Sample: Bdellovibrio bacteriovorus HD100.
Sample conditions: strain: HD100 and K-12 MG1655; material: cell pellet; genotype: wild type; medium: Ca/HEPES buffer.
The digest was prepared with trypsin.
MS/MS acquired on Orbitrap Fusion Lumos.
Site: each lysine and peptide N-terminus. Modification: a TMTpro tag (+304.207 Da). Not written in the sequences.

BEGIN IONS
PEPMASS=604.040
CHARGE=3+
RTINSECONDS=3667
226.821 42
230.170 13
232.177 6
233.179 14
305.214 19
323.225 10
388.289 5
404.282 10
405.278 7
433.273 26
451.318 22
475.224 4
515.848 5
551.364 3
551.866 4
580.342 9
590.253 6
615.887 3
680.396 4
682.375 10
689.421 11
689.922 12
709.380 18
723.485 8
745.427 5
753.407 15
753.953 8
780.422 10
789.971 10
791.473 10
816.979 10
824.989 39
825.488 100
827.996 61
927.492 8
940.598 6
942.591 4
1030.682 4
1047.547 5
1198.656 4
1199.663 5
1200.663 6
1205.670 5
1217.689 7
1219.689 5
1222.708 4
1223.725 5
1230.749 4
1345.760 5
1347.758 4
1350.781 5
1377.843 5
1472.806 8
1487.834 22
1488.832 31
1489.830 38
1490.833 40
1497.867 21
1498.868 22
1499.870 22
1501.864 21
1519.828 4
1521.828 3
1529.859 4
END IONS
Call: QFEAFKK, probability 99%
Elemental formula: C67[13C]21H139N13[15N]6O20
What each peak is: b1 433.273; y1 451.318; whole tag 305.214; b3 709.380; y6^2 isotope 689.922; y6^2 689.421; b4 780.422; b2 580.342; b5 927.492; a1 405.278; y3^2 515.848; y6 1377.843; y3 1030.682; b6^2 680.396; y5 1230.749; y4^2 isotope 551.866; y4^2 551.364; y5^2 615.887